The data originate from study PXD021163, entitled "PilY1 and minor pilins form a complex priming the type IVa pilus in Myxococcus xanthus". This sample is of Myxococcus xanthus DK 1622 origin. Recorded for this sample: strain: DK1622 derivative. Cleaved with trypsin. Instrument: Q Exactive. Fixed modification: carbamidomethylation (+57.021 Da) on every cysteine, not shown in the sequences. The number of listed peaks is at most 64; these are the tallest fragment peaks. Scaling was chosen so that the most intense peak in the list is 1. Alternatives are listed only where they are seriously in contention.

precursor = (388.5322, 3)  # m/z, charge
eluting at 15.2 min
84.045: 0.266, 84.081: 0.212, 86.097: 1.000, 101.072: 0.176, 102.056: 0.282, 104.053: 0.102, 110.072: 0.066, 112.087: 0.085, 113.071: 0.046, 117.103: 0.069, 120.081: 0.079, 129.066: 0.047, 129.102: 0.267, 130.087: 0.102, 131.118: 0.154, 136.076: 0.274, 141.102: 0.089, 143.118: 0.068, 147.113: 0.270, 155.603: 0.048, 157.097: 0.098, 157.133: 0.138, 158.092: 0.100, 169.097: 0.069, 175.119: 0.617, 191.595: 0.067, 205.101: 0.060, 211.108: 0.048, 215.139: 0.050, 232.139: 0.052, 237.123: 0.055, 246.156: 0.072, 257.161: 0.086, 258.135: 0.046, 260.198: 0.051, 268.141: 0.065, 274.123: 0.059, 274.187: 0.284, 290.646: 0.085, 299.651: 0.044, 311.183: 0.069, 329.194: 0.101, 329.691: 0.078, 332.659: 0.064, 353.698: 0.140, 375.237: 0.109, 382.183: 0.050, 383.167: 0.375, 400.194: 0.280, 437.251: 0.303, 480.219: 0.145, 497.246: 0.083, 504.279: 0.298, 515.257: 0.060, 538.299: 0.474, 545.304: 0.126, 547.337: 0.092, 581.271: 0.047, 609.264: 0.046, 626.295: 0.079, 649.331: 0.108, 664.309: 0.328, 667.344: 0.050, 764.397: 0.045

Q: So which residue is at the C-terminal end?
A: Arginine, symbol R.

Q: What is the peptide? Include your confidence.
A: QRDPETYVR
Est. probability: 99%
Other possibilities: none

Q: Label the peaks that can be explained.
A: 175.12 [y1], 274.19 [y2], 437.25 [y3], 538.30 [y4], 667.34 [y5], 764.40 [y6], 400.19 [b3], 497.25 [b4], 626.30 [b5], 158.09 [y1-17], 257.16 [y2-17], 649.33 [y5-18], 268.14 [b2-17], 382.18 [b3-18], 383.17 [b3-17], 191.60 [b3-18(2+)], 480.22 [b4-17], 609.26 [b5-17], 101.07 [a1], 84.05 [imm. E-18], 102.06 [imm. E], 112.09 [imm. R-17], 136.08 [imm. Y]